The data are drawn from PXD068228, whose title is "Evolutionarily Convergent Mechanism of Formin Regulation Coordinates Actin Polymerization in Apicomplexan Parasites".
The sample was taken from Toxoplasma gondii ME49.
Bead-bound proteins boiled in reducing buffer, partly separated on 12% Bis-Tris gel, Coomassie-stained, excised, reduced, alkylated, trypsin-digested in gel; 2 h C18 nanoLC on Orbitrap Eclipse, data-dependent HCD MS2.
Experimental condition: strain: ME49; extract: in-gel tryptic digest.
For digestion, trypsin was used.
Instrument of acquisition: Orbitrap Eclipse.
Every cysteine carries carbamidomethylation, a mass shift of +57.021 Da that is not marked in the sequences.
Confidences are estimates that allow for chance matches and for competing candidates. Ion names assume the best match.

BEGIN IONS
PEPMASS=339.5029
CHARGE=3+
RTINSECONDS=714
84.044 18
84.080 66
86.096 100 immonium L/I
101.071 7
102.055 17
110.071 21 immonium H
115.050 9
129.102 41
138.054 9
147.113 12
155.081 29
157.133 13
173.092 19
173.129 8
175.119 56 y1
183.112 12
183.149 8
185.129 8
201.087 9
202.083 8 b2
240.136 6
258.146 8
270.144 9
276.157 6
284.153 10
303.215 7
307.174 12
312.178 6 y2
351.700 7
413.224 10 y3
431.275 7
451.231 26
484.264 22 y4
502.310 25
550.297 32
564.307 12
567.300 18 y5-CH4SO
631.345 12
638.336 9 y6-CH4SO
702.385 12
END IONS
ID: SNLAM[+15.9949]ATHR (confidence 98%)
Mods: oxidation on M5; Chemical formula: C40H69N15O14S; Bonds covered: 5 of 8; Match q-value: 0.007; From protein: asparagine--tRNA ligase (TGME49_270510, S8EYC0); Residues: 322-330; Protein's organism: Toxoplasma gondii; Precursor neutral mass: 1015.487 Da; Order not fixed by the main ion series: S1-N2, L3-M5